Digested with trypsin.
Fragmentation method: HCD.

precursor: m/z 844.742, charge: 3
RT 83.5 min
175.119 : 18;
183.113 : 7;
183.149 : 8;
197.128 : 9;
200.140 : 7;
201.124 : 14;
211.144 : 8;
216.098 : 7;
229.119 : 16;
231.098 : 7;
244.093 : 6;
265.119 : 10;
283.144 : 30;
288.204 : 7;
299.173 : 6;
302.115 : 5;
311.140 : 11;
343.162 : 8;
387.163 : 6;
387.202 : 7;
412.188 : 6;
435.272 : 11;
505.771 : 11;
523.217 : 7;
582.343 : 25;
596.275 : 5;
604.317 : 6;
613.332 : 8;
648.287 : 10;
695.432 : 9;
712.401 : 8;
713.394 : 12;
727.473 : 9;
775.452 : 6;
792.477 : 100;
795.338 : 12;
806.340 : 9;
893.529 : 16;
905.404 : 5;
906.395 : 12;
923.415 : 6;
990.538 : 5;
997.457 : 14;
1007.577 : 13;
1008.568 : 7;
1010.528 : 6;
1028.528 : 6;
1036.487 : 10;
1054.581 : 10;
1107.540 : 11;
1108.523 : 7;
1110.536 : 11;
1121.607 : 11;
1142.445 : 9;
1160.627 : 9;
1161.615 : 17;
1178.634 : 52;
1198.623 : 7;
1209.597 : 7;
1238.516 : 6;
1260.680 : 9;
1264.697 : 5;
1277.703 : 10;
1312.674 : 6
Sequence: FYTEEGNWDLVGNNTPIFFIR (prob. 0.90)
Matched intensity: 63% | Bonds covered: 14 of 20 | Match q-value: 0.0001 | Order not fixed by the main ion series: F1-Y2, E4-D9
Assigned peaks: 792.477 (y6), 1178.634 (y10), 283.144 (a2), 582.343 (y4), 175.119 (y1), 1161.615 (y10-NH3), 229.119 (internal DL), 893.529 (y7), 201.124 (internal DL-CO), 1007.577 (y8), 1121.607 (y9), 311.140 (b2), 435.272 (y3), 1277.703 (y11), 265.119 (internal YT), 1142.445 (b9), 1260.680 (y11-NH3), 1160.627 (y10-H2O), 695.432 (y5), 211.144 (internal PI), 183.149 (internal PI-CO), 216.098 (internal NT), 288.204 (y2), 523.217 (b4-H2O), 231.098 (internal TE), 387.163 (internal GNNT), 775.452 (y6-NH3), 412.188 (b3), 302.115 (internal WD), 990.538 (y8-NH3)